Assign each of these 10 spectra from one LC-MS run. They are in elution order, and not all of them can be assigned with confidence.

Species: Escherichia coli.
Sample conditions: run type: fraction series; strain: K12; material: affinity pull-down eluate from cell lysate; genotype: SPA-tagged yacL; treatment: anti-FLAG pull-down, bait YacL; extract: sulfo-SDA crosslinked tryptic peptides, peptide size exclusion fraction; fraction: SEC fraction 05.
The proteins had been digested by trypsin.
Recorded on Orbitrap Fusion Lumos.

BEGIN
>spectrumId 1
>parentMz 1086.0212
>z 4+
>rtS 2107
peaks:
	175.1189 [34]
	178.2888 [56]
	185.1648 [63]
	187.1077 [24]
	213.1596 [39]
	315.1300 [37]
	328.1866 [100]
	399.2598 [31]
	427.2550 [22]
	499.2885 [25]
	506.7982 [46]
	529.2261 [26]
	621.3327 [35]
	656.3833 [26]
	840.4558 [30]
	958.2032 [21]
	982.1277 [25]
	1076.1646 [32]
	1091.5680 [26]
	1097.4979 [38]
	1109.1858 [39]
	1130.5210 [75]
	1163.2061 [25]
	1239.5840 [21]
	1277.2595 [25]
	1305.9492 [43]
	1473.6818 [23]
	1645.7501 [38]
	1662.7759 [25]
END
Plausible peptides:
* LVDVAQDLVVTEDDC[Carbamidomethyl]GTHEGIM[Oxidation]M[Oxidation]TPVIEGGDVKEPLRDR (prob. 0.90)
Modified residues: carbamidomethylation on C15, oxidation on M22 and oxidation on M23
Bond coverage: 10 of 38
Organism: Escherichia coli
Residues whose order the peaks leave open: L1-V2, A5-L8, V9-D13, D14-T24, P25-E28, G29-D31, V32-E34, P35-D38
Ions assigned: b3 (328.1866); a2 (185.1648); y8++ (506.7982); b2 (213.1596); int AQD (315.1300); y11++ (621.3327); y1 (175.1189); a4 (399.2598); y15++ (840.4558); y5 (656.3833); y26+++ (982.1277); y31+++ (1163.2061); b4 (427.2550)

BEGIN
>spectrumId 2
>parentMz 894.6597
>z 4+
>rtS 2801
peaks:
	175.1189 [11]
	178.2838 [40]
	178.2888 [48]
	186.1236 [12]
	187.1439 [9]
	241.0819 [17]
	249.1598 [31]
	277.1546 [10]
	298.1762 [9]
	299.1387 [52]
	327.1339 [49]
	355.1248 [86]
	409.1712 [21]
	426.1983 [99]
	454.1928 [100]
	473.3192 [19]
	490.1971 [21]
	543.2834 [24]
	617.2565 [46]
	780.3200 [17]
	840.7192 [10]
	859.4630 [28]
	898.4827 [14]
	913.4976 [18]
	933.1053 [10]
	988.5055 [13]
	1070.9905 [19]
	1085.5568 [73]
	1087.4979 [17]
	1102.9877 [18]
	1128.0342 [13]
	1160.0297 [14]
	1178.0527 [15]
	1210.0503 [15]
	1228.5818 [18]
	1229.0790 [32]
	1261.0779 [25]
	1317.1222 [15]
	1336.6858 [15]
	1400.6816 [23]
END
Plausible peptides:
* [Gln->pyro-Glu]-QENVYYYITTLNENYHM[Oxidation]PAM[Oxidation]PEGAEEGIRK (prob. 0.90)
Modified residues: cyclisation to pyroglutamate on the N-terminus, oxidation on M17 and oxidation on M20
Bond coverage: 14 of 29
Organism: Escherichia coli
Residues whose order the peaks leave open: Q1-E2, T10-L11, N12-M17, P18-M20, G23-E26, G27-K30
Ions assigned: b4 (454.1928); a4 (426.1983); b3 (355.1248); y10 (1085.5568); a3 (327.1339); b5 (617.2565); int YI-CO (249.1598); y8 (859.4630); y10++ (543.2834); y13 (1400.6816); int YYY (490.1971); y4 (473.3192); y19-CH4SO++ (1070.9905); y19++ (1102.9877); b6 (780.3200); b2 (241.0819); y13-CH4SO (1336.6858); y21++ (1210.0503); y21-CH4SO++ (1178.0527); y23++ (1317.1222); y9 (988.5055); y22+++ (840.7192); int YI (277.1546)

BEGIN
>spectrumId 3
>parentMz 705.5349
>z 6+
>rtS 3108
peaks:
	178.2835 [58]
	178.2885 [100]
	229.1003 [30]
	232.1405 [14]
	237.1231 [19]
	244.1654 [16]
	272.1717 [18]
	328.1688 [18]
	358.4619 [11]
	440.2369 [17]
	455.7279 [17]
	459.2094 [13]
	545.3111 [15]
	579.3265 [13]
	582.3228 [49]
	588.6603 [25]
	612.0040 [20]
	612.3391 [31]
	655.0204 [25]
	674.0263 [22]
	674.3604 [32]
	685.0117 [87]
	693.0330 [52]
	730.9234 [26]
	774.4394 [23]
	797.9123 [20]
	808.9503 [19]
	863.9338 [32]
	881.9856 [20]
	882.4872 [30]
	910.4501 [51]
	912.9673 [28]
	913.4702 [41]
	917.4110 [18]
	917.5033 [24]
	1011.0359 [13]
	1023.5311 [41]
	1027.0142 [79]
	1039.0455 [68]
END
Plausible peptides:
* KMTLGIRPEHIALSSQAEGGVPMVMDTLEILGADNLAHGR (prob. 0.90)
Modified residues: none
Bond coverage: 15 of 39
Organism: Escherichia coli
Residues whose order the peaks leave open: K1-H10, I11-L13, S15-Q16, P22-M23, V24-M25, D26-I30, G32-L36, A37-H38, G39-R40
Ions assigned: y19+++ (685.0117); y19++ (1027.0142); b20++ (1039.0455); b20+++ (693.0330); y9 (910.4501); b10++ (582.3228); y10 (1023.5311); y17++ 13C (913.4702); b19+++ 13C (674.3604); b17+++ 13C (612.3391); int PM (229.1003); b16++ 13C (882.4872); y17++ (912.9673); b13++ (730.9234); b18+++ (655.0204); b17++ (917.5033); b14++ (774.4394); b19+++ (674.0263); y15++ (797.9123); b16++ (881.9856); b17+++ (612.0040); b15-H2O++ (808.9503); int VPM (328.1688); y4 (440.2369); y9++ (455.7279); y2 (232.1405); int PMVM (459.2094)

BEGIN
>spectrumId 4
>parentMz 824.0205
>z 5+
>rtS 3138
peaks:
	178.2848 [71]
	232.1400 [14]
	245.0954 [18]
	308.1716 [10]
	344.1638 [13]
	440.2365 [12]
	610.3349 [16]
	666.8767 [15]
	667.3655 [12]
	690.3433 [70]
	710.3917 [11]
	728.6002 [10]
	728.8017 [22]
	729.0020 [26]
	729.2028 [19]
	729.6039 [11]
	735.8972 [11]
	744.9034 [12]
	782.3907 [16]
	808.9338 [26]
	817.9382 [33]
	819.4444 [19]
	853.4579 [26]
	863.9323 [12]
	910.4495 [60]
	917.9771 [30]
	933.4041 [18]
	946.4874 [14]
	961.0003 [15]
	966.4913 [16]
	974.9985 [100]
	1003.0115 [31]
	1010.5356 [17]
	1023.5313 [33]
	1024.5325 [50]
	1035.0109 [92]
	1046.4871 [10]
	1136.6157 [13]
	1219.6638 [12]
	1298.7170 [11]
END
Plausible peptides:
* MTLGIRPEHIALSSQAEGGVPMVM[Oxidation]DTLEILGADNLAHGR (prob. 0.45)
* MTLGIRPEHIALSSQAEGGVPM[Oxidation]VMDTLEILGADNLAHGR (prob. 0.40)
Positional isomers that this scan does not fully resolve.
Organism: Escherichia coli
Ions assigned for the leading candidate: b19++ (974.9985); y19++ (1035.0109); y19+++ (690.3433); y9 (910.4495); b20++ (1024.5325); b15++ (817.9382); y10 (1023.5313); y19-CH4SO++ (1003.0115); b17++ (917.9771); b15-H2O++ (808.9338); b16++ (853.4579); b11++ (610.3349); y7 (782.3907); b12++ (666.8767); b18++ (946.4874); y2 (232.1400); y11 (1136.6157); b14-H2O++ (744.9034); y6 (667.3655); b11 (1219.6638); y4 (440.2365); b13++ (710.3917)

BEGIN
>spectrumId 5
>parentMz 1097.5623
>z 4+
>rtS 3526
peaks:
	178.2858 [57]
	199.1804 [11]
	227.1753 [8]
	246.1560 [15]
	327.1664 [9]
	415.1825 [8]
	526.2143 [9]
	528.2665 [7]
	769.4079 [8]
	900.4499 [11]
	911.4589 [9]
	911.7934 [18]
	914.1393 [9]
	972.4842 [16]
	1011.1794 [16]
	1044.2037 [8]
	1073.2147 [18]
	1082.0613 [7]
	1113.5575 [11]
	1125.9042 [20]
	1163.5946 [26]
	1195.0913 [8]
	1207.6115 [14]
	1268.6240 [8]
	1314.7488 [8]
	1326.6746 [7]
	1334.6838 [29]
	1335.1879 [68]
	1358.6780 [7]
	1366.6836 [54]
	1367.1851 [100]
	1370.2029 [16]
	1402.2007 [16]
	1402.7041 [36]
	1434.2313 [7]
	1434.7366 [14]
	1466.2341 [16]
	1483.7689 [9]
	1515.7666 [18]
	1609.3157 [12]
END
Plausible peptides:
* ILQDEGLMISASVVQAPVFYGHAQM[Oxidation]VNFEALRPLAAEEAR (prob. 0.90)
Modified residues: oxidation on M25
Bond coverage: 11 of 39
Organism: Escherichia coli
Residues whose order the peaks leave open: Q3-L7, I9-V13, P17-V18, G21-E38, A39-R40
Ions assigned: y24++ 13C (1367.1851); y24-CH4SO++ 13C (1335.1879); y24++ (1366.6836); y25++ 13C (1402.7041); y24-CH4SO++ (1334.6838); y24+++ 13C (911.7934); y27++ (1515.7666); y26++ (1466.2341); y25-CH4SO++ (1370.2029); y17-NH3++ (972.4842); y25++ (1402.2007); y2 (246.1560); y26-CH4SO++ 13C (1434.7366); a2 (199.1804); b8 (900.4499); y20++ (1113.5575); y24+++ (911.4589); y27-CH4SO++ (1483.7689); b7 (769.4079); int DEGL (415.1825); y21++ (1195.0913); y22++ (1268.6240); b2 (227.1753); y26-CH4SO++ (1434.2313)

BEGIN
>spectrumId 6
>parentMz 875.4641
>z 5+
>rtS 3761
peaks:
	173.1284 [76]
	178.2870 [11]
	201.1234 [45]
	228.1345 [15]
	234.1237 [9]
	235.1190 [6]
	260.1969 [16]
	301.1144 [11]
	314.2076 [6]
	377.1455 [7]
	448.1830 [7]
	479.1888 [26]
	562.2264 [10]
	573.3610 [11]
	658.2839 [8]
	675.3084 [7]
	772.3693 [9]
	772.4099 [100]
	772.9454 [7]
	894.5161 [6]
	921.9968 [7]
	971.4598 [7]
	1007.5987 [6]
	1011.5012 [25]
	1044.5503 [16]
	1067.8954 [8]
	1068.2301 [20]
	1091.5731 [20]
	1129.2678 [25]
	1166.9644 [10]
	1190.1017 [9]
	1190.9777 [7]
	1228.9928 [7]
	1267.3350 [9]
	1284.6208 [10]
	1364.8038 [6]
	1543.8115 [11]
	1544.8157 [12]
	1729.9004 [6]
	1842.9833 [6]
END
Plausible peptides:
* TVINFDNAIIAAGSRPIQLPFIPHEDPRIWDSTDALELK (prob. 0.90)
Modified residues: none
Bond coverage: 11 of 38
Organism: Escherichia coli
Residues whose order the peaks leave open: T1-V2, N4-A8, A12-R15, P16-L19, P20-I22, P23-D34, A35-E37, L38-K39
Ions assigned: b15++ (772.4099); a2 (173.1284); b2 (201.1234); int PHED (479.1888); y17++ (1011.5012); y30+++ (1129.2678); y28+++ 13C (1068.2301); y29+++ (1091.5731); y2 (260.1969); int IN (228.1345); b15 13C (1544.8157); int DNA (301.1144); b15 (1543.8115); y5 (573.3610); y31+++ (1166.9644); y20++ (1190.1017); y28+++ (1067.8954); int FDNA (448.1830); int NFD (377.1455); b3 (314.2076); int PH (235.1190)

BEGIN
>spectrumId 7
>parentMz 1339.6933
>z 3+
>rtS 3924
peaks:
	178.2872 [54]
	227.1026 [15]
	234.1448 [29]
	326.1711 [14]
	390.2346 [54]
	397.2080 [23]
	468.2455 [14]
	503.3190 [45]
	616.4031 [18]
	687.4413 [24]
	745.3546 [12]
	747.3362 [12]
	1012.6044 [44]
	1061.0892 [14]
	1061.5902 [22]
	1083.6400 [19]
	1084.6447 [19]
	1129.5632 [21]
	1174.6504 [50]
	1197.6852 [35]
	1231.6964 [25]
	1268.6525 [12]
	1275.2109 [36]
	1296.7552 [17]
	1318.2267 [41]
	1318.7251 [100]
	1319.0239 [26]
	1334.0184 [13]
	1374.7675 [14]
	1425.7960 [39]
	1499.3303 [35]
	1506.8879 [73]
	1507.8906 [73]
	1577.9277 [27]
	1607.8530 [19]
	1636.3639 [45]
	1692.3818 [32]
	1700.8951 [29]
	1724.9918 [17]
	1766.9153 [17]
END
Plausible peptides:
* LTAGEM[Oxidation]QGGC[Carbamidomethyl]FTISSIGGLGTTHFAPIVNAPEVAILGVSK (prob. 0.90)
Modified residues: oxidation on M6 and carbamidomethylation on C10
Bond coverage: 17 of 39
Organism: Escherichia coli
Residues whose order the peaks leave open: L1-Q7, G8-T12, S14-I16, G17-L19, G20-H23, P26-I27, P31-V33, G37-V38, S39-K40
Ions assigned: y27++ 13C (1318.7251); y15 13C (1507.8906); y15 (1506.8879); y4 (390.2346); y24++ (1174.6504); y5 (503.3190); y10 (1012.6044); y27++ (1318.2267); y12 (1197.6852); y2 (234.1448); y16 (1577.9277); y7 (687.4413); int APEV (397.2080); y21++ 13C (1061.5902); y11 13C (1084.6447); y11 (1083.6400); y6 (616.4031); y13 (1296.7552); y17 (1724.9918); int PE (227.1026); y21++ (1061.0892); y28++ (1374.7675); int PEV (326.1711); parent-NH3+++ (1334.0184); b7 (747.3362)

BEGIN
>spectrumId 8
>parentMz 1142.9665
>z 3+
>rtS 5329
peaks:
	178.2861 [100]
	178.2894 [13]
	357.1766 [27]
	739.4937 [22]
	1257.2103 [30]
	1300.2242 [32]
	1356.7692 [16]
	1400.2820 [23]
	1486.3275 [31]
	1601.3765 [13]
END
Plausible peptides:
* VQEVTASLSGVYELILVAATDGTLAADVRPLVR (prob. 0.60)
Ions assigned: y25++ (1300.2242); y29++ (1486.3275); b3 (357.1766); y27++ (1400.2820); y6 (739.4937); y26++ (1356.7692)

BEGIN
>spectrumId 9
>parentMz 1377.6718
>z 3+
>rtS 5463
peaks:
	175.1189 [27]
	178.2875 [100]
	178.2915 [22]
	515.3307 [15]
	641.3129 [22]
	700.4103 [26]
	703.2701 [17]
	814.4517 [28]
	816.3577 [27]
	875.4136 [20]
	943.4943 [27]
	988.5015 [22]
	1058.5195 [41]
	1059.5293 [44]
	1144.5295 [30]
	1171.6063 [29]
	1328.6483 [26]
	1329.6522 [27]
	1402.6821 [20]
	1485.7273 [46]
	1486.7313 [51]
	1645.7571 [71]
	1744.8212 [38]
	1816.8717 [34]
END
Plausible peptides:
* NEQMAELLSGALAPETLAESFIAVC[Carbamidomethyl]GEQLDENGQNLIR (prob. 0.90)
Modified residues: carbamidomethylation on C25
Bond coverage: 14 of 37
Organism: Escherichia coli
Residues whose order the peaks leave open: N1-E6, L8-A11, L12-A13, P14-A23, G26-Q28, G33-Q34, N35-I37
Ions assigned: y14 (1645.7571); y13 13C (1486.7313); y13 (1485.7273); y9 13C (1059.5293); y9 (1058.5195); y15 (1744.8212); b11 (1144.5295); y10 (1171.6063); y7 (814.4517); y1 (175.1189); b7 (816.3577); b13 13C (1329.6522); y8 (943.4943); y6 (700.4103); b13 (1328.6483); int PETLAE (641.3129); b6 (703.2701); y4 (515.3307)

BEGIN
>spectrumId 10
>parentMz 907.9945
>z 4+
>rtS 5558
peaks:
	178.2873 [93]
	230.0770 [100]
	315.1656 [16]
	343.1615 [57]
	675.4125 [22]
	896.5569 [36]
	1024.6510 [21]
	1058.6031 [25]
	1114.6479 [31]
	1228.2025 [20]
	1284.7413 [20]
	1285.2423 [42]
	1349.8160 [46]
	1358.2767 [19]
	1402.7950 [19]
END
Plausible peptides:
* DNLLGEANSFLEVLEQVSHLAPLDKPVLIIGER (prob. 0.90)
Modified residues: none
Bond coverage: 8 of 32
Organism: Escherichia coli
Residues whose order the peaks leave open: D1-N2, L4-S9, E12-A21, P22-D24, P26-R33
Ions assigned: b2 (230.0770); b3 (343.1615); y12 (1349.8160); y23++ 13C (1285.2423); y8 (896.5569); y12++ (675.4125); y9 (1024.6510); y23++ (1284.7413); y22++ (1228.2025); y24++ (1358.2767); a3 (315.1656)